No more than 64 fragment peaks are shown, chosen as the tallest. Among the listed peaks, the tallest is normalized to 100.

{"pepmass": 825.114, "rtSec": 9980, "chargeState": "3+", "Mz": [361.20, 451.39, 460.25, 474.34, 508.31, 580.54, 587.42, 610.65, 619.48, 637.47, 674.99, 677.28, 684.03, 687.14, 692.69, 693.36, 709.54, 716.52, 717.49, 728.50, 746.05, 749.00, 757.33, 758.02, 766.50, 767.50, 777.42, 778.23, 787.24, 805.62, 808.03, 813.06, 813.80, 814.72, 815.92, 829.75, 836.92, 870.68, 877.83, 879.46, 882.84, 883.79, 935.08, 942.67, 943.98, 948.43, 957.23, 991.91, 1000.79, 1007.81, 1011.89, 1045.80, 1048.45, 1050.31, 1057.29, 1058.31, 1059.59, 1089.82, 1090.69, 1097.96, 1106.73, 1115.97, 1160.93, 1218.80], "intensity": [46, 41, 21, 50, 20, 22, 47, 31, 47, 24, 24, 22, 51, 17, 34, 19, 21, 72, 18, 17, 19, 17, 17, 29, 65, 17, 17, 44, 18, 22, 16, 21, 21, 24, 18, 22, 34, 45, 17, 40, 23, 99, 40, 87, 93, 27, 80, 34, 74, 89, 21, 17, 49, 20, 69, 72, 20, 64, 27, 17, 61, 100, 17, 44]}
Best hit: NEDTTFDK[+304.2071]EFLLELLVSR, very strong, 99%
Chemical formula: C105[13C]7H178N24[15N]2O36
Explained intensity: 55%
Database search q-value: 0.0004
Protein match: RNA helicase aquarius (AQR, O60306)
Species: Homo sapiens
Measured neutral mass: 2472.320 Da
Order not shown by the fragments: D7-K8, S17-R18
Annotated peaks: 361.20 (y3), 460.25 (b4), 474.34 (y4), 587.42 (y5), 716.52 (y6), 717.49 (y6 M+1), 766.50 (b10(2+)), 787.24 (y17(3+)), 879.46 (b12(2+)), 883.79 (y12(2+)), 942.67 (y8), 943.98 (b13(2+)), 957.23 (y13(2+)), 1000.79 (b14(2+)), 1007.81 (y14(2+)), 1057.29 (b15(2+)), 1058.31 (y15(2+)), 1089.82 (y9), 1090.69 (y9 M+1), 1106.73 (b16(2+)), 1115.97 (y16(2+)), 1218.80 (y10)

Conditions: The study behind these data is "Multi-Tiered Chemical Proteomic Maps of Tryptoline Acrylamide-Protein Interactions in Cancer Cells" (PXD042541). The sample was obtained from Homo sapiens. Sample conditions: strain: Ramos; material: cells. Protease used: trypsin. Fragmented using CID. Fragment m/z values are accurate only to about 0.5.